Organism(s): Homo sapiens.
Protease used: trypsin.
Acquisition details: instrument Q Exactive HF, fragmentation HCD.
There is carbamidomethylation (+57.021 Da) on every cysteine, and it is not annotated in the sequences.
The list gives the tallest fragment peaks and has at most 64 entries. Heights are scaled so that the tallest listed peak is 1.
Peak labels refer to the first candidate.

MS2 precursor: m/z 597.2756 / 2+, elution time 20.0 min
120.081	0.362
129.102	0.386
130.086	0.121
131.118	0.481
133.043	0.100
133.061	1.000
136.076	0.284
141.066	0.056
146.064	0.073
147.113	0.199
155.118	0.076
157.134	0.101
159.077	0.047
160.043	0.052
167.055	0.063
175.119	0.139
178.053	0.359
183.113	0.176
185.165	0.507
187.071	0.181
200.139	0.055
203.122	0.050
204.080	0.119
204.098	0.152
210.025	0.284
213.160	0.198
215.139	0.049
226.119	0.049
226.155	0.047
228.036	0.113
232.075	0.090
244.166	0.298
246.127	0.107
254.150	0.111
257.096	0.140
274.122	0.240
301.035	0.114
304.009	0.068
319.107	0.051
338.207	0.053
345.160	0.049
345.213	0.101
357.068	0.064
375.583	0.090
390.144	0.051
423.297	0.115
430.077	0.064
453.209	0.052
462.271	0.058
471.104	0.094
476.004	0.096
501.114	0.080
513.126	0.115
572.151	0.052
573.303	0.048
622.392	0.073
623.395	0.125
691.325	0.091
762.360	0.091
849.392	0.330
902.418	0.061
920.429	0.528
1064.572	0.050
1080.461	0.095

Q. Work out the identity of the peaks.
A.
| m/z | ion |
|---|---|
| 147.113 | y1 |
| 244.166 | y2 |
| 345.213 | y3 |
| 691.325 | y5 |
| 762.360 | y6 |
| 849.392 | y7 |
| 920.429 | y8 |
| 1080.461 | y9 |
| 274.122 | b2 |
| 345.160 | b3 |
| 129.102 | y1-H2O |
| 130.086 | y1-NH3 |
| 226.155 | y2-H2O |
| 902.418 | y8-H2O |
| 246.127 | a2 |
| 319.107 | CAS internal |
| 390.144 | CASA internal |
| 133.043 | C(cam) immonium |

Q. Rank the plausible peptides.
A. LCASACWTPK
Match confidence: very strong, 99%
Could also be: none found

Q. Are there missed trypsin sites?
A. Missed sites: 0.

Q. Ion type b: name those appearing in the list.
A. b2 and b3.